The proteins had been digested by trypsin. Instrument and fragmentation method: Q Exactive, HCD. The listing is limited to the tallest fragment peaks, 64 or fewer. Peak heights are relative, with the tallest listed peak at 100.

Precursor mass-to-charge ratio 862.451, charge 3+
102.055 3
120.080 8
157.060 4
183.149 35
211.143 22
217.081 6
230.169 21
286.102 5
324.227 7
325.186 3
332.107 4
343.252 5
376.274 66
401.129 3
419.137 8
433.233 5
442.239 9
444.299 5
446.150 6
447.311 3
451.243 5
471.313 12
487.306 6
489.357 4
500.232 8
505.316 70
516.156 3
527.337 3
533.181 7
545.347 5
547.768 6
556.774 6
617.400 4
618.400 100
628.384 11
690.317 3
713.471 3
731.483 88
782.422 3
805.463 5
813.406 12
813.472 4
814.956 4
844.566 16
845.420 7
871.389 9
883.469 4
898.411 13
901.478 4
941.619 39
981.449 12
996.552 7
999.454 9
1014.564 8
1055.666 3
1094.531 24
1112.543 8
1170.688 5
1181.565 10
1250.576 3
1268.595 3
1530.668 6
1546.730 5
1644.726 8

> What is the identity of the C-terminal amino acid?
Residue: lysine (K).

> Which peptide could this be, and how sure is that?
(tmt)-LTTT(ph)GDTLSSEDNPIILEK(tmt) 0.95

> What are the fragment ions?
618.400  y3
731.483  y4
505.316  y2
376.274  y1
941.619  y6
183.149  int PI-CO
1094.531  b8-H2O
211.143  int PI
230.169  whole tag
844.566  y5
898.411  b6
981.449  b7-H2O
471.313  y6^2+
628.384  b4-H3PO4
1181.565  b9-H2O
999.454  b7
1112.543  b8
419.137  int SSED
1644.726  b13
1014.564  b8-H3PO4
324.227  int PII
446.150  int SEDN
217.081  int DT
1530.668  b12
487.306  y2-H2O
1170.688  y8
444.299  b2
343.252  b1
1546.730  b13-H3PO4
545.347  b3
332.107  int SED
901.478  b7-H3PO4
713.471  y4-H2O
527.337  b3-H2O
102.055  Imm-E
1268.595  b10-H2O
325.186  int NPI
1055.666  y7

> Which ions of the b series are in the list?
b1, b2, b3, b6, b7, b8, b12 and b13.

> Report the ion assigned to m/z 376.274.
The peak at m/z 376.274 comes from y1, that is, the last residue (K), charge 1+.

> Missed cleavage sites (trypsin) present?
No missed cleavages.

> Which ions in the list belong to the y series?
y1, y2, y3, y4, y5, y6, y7 and y8.